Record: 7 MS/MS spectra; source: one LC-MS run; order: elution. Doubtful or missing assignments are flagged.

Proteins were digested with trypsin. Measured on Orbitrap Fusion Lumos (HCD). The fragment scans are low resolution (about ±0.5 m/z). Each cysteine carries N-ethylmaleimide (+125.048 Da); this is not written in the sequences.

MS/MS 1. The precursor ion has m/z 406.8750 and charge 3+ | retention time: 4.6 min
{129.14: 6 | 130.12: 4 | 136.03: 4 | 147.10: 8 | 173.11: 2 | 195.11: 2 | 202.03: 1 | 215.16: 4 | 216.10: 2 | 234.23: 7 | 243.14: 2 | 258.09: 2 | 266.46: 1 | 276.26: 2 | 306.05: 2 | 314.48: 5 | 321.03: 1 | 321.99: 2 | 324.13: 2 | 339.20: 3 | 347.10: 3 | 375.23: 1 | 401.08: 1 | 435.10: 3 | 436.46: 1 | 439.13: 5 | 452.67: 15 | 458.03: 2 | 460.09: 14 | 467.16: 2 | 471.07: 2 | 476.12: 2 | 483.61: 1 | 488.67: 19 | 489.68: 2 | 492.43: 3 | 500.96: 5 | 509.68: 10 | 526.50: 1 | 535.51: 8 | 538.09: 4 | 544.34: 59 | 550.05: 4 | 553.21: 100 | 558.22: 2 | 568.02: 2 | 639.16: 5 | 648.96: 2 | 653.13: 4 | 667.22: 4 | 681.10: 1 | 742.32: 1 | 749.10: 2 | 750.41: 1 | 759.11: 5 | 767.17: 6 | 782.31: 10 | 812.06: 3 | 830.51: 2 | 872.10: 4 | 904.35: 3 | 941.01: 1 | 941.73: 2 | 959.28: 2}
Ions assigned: 553.21 = y9²⁺, 544.34 = y9-H2O²⁺, 452.67 = y7²⁺, 509.68 = y8²⁺, 147.10 = y1, 234.23 = y2, 767.17 = y6, 639.16 = y5, 136.03 = imm Y, 347.10 = y3, 904.35 = y7, 435.10 = b4-NH3, 173.11 = a2, 476.12 = y4
Suggested sequence: ISNHQYEISK - confident
Intensity explained: 58%; Measured neutral mass: 1217.603 Da

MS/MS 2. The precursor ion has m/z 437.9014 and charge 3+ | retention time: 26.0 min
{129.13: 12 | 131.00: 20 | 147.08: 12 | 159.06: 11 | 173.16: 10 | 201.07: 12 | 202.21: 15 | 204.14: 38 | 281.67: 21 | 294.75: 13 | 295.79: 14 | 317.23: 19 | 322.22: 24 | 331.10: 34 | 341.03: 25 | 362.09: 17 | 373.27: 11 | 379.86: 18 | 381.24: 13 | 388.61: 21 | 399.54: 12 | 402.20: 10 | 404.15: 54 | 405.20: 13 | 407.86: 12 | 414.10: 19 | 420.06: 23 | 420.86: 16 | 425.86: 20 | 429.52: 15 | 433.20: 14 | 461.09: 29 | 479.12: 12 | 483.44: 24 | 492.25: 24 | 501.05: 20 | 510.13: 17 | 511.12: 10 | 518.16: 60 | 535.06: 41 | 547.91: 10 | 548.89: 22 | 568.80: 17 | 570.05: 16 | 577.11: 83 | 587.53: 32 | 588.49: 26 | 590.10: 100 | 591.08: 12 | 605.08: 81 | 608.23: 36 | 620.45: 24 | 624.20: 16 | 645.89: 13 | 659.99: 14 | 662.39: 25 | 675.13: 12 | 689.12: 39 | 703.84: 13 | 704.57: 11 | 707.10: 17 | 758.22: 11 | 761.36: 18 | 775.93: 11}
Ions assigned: 605.08 = y6, 518.16 = y5, 404.15 = y4, 535.06 = y10²⁺, 204.14 = y2, 608.23 = b5, 317.23 = y3, 362.09 = b3-H2O, 405.20 = y4 13C, 147.08 = y1, 479.12 = b4
Suggested sequence: ELHVEVSNSLGK - confident
Intensity explained: 26%; Measured neutral mass: 1310.682 Da

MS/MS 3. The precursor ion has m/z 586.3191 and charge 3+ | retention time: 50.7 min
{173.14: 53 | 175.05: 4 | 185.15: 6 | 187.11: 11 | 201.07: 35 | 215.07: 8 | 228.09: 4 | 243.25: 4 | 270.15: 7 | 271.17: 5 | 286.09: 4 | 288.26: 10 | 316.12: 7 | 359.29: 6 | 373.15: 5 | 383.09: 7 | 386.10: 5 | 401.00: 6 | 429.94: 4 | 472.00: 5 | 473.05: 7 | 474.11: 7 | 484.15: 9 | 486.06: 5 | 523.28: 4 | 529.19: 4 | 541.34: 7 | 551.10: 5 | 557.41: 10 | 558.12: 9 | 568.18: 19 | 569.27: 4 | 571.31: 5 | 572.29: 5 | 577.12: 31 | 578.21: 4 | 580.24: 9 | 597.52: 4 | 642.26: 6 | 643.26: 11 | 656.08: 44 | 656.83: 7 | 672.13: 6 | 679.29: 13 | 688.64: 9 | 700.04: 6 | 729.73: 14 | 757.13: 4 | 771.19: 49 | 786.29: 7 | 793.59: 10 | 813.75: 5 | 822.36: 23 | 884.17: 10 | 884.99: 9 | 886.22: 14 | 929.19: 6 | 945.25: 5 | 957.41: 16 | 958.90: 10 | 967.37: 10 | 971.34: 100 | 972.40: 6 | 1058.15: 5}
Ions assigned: 771.19 = y7, 656.08 = b6, 187.11 = b2, 643.26 = b13²⁺, 580.24 = precursor-H2O³⁺, 558.12 = b11²⁺, 642.26 = y6, 571.31 = y5, 551.10 = y11²⁺, 175.05 = y1
Suggested sequence: GEKELVASATEAVPISR - tentative
Measured neutral mass: 1755.935 Da

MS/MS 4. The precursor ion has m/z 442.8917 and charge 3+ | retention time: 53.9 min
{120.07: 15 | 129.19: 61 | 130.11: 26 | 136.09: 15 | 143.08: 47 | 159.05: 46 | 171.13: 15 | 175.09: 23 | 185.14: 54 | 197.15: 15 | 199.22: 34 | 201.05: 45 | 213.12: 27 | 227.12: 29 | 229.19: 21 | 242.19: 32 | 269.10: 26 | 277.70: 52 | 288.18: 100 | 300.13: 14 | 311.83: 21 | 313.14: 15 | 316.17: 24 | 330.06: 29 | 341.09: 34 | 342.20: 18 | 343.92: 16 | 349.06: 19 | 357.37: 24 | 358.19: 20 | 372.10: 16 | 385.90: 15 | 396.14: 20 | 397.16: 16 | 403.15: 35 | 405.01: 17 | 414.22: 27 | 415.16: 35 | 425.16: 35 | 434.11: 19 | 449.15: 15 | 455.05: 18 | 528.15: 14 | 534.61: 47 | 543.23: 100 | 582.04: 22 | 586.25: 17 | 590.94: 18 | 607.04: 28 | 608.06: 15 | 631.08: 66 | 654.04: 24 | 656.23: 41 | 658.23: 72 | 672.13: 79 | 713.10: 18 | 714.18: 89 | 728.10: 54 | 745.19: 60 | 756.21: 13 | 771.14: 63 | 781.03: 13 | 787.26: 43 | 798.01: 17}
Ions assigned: 288.18 = y2, 543.23 = y8²⁺, 631.08 = y4, 745.19 = y5, 159.05 = imm W, 403.15 = y3, 242.19 = b2, 316.17 = y4²⁺, 175.09 = y1, 396.14 = b4
Suggested sequence: KLPGWNCDIR - fairly confident
Intensity explained: 24%; Measured neutral mass: 1325.653 Da

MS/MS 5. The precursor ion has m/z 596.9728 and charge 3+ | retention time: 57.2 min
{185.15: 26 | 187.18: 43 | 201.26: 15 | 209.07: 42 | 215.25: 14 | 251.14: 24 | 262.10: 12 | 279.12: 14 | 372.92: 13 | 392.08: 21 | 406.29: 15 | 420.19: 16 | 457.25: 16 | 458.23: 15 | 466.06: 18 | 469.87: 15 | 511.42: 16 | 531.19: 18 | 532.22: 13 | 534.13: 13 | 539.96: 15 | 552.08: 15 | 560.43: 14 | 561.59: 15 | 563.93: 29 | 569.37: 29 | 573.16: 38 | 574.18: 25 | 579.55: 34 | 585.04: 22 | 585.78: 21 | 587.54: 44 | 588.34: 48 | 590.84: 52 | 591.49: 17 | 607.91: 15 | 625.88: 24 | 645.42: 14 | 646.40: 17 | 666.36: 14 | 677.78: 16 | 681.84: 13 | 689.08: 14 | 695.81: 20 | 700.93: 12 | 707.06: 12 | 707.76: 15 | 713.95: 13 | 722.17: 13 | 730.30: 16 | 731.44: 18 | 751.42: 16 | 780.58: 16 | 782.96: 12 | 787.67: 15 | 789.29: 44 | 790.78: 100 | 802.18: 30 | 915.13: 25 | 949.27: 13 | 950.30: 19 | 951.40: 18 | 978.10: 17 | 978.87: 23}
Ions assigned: 790.78 = y13²⁺, 590.84 = precursor-H2O³⁺, 209.07 = b2, 950.30 = y8, 420.19 = b7²⁺, 707.76 = b12²⁺, 469.87 = b8²⁺, 539.96 = y9²⁺, 722.17 = y6, 534.13 = b9²⁺, 681.84 = y11²⁺, 262.10 = y2
Suggested sequence: AHAFFHQVEALYIDK - fairly confident
Intensity explained: 23%; Measured neutral mass: 1787.897 Da

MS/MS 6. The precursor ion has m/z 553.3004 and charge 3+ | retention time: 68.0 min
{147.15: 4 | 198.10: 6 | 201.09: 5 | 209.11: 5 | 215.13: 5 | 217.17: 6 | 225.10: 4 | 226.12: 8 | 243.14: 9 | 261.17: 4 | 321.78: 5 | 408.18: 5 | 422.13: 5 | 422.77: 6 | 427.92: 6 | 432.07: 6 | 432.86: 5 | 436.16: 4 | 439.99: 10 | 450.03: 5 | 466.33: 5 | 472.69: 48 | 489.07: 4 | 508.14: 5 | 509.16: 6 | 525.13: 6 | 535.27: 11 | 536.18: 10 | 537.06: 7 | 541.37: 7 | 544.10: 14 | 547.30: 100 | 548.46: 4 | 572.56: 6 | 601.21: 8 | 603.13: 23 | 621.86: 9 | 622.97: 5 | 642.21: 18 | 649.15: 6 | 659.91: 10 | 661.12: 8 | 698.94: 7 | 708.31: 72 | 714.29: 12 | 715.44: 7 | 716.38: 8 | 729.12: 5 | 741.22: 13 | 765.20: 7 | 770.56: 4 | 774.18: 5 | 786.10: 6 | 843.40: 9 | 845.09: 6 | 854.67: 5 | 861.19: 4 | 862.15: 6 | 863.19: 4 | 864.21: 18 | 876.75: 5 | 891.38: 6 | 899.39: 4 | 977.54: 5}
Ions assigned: 547.30 = precursor-H2O³⁺, 708.31 = y13²⁺, 472.69 = y13³⁺, 603.13 = y11²⁺, 642.21 = y6, 741.22 = y7, 659.91 = y12²⁺, 243.14 = b2, 147.15 = y1
Suggested sequence: QNPLTSYLVSHGLTK - confident
Intensity explained: 46%; Measured neutral mass: 1656.879 Da

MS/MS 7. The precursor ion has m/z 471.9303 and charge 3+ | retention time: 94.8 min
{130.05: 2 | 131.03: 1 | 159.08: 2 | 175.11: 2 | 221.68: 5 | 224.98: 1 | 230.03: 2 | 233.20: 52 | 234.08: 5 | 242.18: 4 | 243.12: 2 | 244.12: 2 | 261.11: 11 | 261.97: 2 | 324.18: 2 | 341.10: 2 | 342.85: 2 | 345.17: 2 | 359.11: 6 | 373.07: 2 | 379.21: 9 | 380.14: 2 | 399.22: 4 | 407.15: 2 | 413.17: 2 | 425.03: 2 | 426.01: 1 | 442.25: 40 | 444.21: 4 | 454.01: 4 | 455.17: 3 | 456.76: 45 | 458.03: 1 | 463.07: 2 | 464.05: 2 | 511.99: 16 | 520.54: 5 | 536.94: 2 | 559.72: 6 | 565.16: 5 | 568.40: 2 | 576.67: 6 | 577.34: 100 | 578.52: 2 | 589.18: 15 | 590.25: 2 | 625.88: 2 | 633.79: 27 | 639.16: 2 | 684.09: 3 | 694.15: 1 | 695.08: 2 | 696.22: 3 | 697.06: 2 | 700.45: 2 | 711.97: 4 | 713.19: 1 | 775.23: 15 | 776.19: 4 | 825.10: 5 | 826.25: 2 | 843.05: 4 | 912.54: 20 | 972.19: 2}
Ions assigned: 577.34 = y9²⁺, 233.20 = a2, 456.76 = y7²⁺, 442.25 = y4, 633.79 = y10²⁺, 912.54 = y7, 511.99 = y8-H2O²⁺ or y8-NH3²⁺, 775.23 = y6, 589.18 = y5, 261.11 = b2, 221.68 = y4²⁺, 776.19 = y6 13C, 639.16 = b5, 345.17 = y3, 159.08 = imm W, 175.11 = y1, 590.25 = y5 13C
Suggested sequence: FILQHWFPGLR - confident
Intensity explained: 73%; Measured neutral mass: 1412.769 Da